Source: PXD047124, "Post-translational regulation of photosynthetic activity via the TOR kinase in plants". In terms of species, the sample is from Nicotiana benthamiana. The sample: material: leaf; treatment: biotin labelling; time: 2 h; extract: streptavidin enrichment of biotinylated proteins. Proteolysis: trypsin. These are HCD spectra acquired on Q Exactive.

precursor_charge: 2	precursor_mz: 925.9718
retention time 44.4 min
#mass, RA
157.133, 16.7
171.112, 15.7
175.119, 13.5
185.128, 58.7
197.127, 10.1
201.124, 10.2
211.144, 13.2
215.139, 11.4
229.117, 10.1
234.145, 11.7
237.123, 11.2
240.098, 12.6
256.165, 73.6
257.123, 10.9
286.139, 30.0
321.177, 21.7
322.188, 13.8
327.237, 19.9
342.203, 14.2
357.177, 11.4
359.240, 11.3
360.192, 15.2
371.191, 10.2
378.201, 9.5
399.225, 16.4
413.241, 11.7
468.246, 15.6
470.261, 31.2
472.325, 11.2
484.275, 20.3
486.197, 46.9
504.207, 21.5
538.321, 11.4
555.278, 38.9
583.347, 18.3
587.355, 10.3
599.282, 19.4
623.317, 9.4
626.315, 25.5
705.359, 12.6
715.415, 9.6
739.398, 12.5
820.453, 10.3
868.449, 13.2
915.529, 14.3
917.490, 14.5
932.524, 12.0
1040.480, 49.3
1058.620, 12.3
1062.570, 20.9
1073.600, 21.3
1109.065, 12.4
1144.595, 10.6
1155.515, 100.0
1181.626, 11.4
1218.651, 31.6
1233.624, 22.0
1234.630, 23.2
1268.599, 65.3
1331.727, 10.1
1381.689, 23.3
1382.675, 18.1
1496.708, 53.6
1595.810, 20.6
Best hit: LAAVDLLDGDELASFSSK, probability 0.99
Molecular formula: C81H131N19O30 | Error: -1.0 ppm | Cleavages seen: 14 of 17 | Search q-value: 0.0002 | Neutral mass: 1849.929 Da
Explained peaks:
mz,ion
157.133,a(2)
171.112,int(AV)
185.128,b(2)
201.124,int(DL-CO)
229.117,int(DL)
234.145,y(2)
256.165,b(3)
286.139,int(AVD)
321.177,y(3)
342.203,int(DLL)
357.177,int(AAVD)
399.225,int(AVDL)
468.246,y(4)
470.261,b(5)
555.278,y(5)
583.347,b(6)
626.315,y(6)
739.398,y(7)
868.449,y(8)
1040.480,y(10)
1155.515,y(11)
1268.599,y(12)
1381.689,y(13)
1496.708,y(14)